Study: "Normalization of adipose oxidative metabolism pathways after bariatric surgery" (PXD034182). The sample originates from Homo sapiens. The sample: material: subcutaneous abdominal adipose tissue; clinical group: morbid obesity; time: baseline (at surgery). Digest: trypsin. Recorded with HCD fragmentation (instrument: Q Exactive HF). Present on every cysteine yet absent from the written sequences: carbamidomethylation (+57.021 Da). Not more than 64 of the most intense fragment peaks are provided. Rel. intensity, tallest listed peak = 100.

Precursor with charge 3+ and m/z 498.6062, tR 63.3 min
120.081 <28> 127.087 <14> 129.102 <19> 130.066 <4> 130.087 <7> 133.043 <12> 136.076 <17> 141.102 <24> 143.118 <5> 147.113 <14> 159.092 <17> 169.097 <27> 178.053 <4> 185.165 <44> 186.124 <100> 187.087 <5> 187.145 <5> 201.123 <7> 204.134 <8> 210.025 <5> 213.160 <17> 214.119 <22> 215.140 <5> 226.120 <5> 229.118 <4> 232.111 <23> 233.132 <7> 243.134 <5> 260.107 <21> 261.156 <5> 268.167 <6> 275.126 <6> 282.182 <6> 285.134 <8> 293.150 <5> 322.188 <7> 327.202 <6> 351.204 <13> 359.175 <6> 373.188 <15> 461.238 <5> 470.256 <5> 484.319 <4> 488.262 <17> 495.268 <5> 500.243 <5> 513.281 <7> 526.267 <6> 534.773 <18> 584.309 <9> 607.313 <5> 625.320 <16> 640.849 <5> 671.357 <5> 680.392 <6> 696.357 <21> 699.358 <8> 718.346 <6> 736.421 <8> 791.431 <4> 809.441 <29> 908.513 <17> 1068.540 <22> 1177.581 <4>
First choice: NVLVCVLAHHFGK
Confidence: 99%
PTMs: only the fixed ones
Calculated mass: 1492.7973 Da
Mass error: -0.3 ppm
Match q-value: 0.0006
Cleavage: one end was not made by the enzyme
Peaks accounted for: {"y1 +K": 147.113, "y2 +G": 204.134, "y3 +F": 351.204, "y4 +H": 488.262, "y5 +H": 625.320, "y6 +A": 696.357, "y7 +L": 809.441, "y8 +V": 908.513, "y9 +C": 1068.540, "y9^2": 534.773, "y10^2 +V": 584.309, "y11^2 +L": 640.849, "b2 +NV": 214.119, "b3 +L": 327.202, "y1-H2O": 129.102, "y1-NH3": 130.087, "b9-NH3^2": 495.268, "a2": 186.124, "int(VL-CO)": 185.165, "int(VL)": 213.160, "int(VC-CO)": 232.111, "int(VC)": 260.107, "int(HH)": 275.126, "int(HF)": 285.134, "int(LAH)": 322.188, "int(VCV)": 359.175, "int(LVC)": 373.188, "imm(F)": 120.081, "imm(C(cam))": 133.043}